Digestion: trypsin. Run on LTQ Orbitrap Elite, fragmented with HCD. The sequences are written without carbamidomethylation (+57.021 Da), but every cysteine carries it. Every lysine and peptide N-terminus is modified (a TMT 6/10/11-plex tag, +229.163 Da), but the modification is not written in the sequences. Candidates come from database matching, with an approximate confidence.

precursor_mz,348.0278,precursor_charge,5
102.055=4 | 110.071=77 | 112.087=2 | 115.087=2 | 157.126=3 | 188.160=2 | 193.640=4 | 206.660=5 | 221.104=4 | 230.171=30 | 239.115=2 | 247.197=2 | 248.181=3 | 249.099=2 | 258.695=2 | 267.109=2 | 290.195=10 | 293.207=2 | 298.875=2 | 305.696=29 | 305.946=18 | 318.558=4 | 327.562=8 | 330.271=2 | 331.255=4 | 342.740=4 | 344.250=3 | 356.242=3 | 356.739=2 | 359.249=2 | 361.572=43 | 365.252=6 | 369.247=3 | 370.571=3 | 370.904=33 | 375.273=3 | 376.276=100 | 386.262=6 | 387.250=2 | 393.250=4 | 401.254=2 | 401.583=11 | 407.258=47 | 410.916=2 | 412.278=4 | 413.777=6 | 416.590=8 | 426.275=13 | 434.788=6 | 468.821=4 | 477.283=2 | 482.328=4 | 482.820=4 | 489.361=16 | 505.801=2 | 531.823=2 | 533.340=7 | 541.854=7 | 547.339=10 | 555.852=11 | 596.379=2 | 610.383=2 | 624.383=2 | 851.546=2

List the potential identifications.
RINVRIEHIK
Confidence in the match: 0.99

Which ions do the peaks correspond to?
102.055 = Imm-E, 110.071 = Imm-H, 112.087 = Imm-R-NH3, 193.640 = b1++, 230.171 = intact tag, 239.115 = internal-EH-CO, 249.099 = internal-EH-H2O, 267.109 = internal-EH, 290.195 = b5+++, 356.739 = b4++, 359.249 = y1-NH3, 370.904 = b7+++, 376.276 = y1, 416.590 = b8+++, 426.275 = b5-NH3++, 434.788 = b5++, 482.328 = b2-NH3, 482.820 = b6-NH3++, 489.361 = y2, 547.339 = b7-NH3++, 555.852 = b7++, 596.379 = b3-NH3, 610.383 = y8-H2O++, 624.383 = b8++, 851.546 = b5-NH3